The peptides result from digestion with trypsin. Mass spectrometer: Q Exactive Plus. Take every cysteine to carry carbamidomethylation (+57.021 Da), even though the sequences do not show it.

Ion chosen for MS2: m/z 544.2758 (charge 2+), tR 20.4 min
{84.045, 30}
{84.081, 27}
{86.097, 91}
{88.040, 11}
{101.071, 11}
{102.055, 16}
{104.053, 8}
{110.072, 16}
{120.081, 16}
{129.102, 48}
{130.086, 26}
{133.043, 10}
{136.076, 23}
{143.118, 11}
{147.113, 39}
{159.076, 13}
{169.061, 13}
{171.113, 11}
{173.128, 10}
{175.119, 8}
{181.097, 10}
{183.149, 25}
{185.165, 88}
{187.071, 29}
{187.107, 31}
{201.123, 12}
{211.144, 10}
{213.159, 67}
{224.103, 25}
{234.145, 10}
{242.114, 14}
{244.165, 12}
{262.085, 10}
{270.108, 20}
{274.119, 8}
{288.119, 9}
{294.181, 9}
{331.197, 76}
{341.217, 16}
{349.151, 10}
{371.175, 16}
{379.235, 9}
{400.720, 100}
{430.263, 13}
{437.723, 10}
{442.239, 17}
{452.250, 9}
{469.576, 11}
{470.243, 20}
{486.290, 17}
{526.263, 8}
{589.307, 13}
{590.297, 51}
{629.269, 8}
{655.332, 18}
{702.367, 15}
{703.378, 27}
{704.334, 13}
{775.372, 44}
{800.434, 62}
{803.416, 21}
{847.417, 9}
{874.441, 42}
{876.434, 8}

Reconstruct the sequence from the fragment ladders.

The neutral mass calculated from the precursor m/z 544.2758 and charge 2+ is 1086.537 Da.

Beginning at water plus a proton (19.018), read the y ions from the C-terminus:
y1 147.113: +128.095 = K
y2 234.145: +87.032 = S
y3 331.197: +97.052 = P
y4 430.263: +99.066 = V
y5 590.297: +160.034 = C(+57.02)
y6 703.378: +113.081 = L/I
y7 800.434: +97.056 = P
Interval from the last y ion to the full peptide (MH+): 287.11 = possibly T + W

b ions, from the N-terminus, starting at a proton (1.007):
b? 187.071: +186.064 = possibly W, or A + D, or E + G
b? 288.119: +101.048 = T

Reading, N- to C-terminus: {186.064}TPLCVPSK (unresolved stretches are given as masses). Each L may be isoleucine.

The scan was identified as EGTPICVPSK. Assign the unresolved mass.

The gap of 186.064 is EG, calculated 186.064.
Peptide mass: 1086.538 Da (calculated).

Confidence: 0.99
Fragment assignments:
- 147.113: y1
- 234.145: y2
- 331.197: y3
- 430.263: y4
- 590.297: y5
- 703.378: y6
- 800.434: y7
- 400.720: y7++
- 187.071: b2
- 288.119: b3
- 129.102: y1-H2O
- 130.086: y1-NH3
- 442.239: y8-H2O++
- 169.061: b2-H2O
- 270.108: b3-H2O
- 102.055: a1
- 159.076: a2
- 183.149: int PI-CO
- 211.144: int PI
- 371.175: int PIC
- 470.243: int PICV
- 84.045: E-H2O immonium
- 84.081: K-NH3 immonium
- 86.097: L/I immonium
- 133.043: C(cam) immonium